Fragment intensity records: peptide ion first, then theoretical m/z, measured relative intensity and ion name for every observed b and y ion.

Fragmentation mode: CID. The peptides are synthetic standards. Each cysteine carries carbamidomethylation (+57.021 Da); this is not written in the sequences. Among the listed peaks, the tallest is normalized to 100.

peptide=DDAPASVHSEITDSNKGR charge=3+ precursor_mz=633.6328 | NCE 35
231.061  5 [b2]
302.098  4 [b3]
445.738  2 [y8^2+]
553.775  3 [y10^2+]
557.220  60 [b6]
561.310  2 [y5]
622.305  10 [y11^2+]
671.839  3 [y12^2+]
715.355  8 [y13^2+]
750.874  16 [y14^2+]
777.385  1 [y7]
799.400  100 [y15^2+]
834.919  11 [y16^2+]

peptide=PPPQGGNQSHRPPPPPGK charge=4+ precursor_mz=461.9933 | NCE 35
147.113  1 [y1]
195.113  5 [b2]
199.624  1 [y4^2+]
296.676  2 [y6^2+]
301.187  4 [y3]
328.191  2 [y9^3+]
345.203  9 [y7^2+]
357.202  4 [y10^3+]
386.192  7 [b11^3+]
398.240  7 [y4]
399.888  3 [y11^3+]
418.543  9 [b12^3+]
420.224  7 [b4]
423.253  8 [y8^2+]
437.902  100 [y12^3+]
450.894  19 [b13^3+]
475.916  3 [y14^3+]
477.246  8 [b5]
483.244  16 [b14^3+]
491.783  29 [y9^2+]
495.293  5 [y5]
500.733  2 [b10^2+]
515.595  7 [b15^3+]
518.603  3 [y15^3+]
534.267  8 [b6]
535.299  23 [y10^2+]
550.953  100 [y16^3+]
566.953  24 [b17^3+]
578.784  17 [b11^2+]
583.304  79 [y17^3+]
592.345  3 [y6]
599.328  12 [y11^2+]
627.310  3 [b12^2+]
648.310  3 [b7]
656.349  4 [y12^2+]
675.837  4 [b13^2+]
684.860  1 [y13^2+]
689.398  5 [y7]
713.371  8 [y14^2+]
724.363  3 [b14^2+]
776.369  2 [b8]
777.400  2 [y15^2+]

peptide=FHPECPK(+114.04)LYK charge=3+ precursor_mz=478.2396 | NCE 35
147.113  3 [y1]
212.134  3 [y3^2+]
285.135  52 [b2]
310.176  24 [y2]
336.134  6 [b5^2+]
382.187  16 [b3]
423.260  16 [y3]
461.744  4 [y6^2+]
505.729  9 [b7^2+]
511.230  6 [b4]
562.271  26 [b8^2+]
574.792  100 [y8^2+]
643.803  17 [b9^2+]
665.398  3 [y4]
671.261  17 [b5]
762.451  13 [y5]
768.313  1 [b6]
922.482  1 [y6]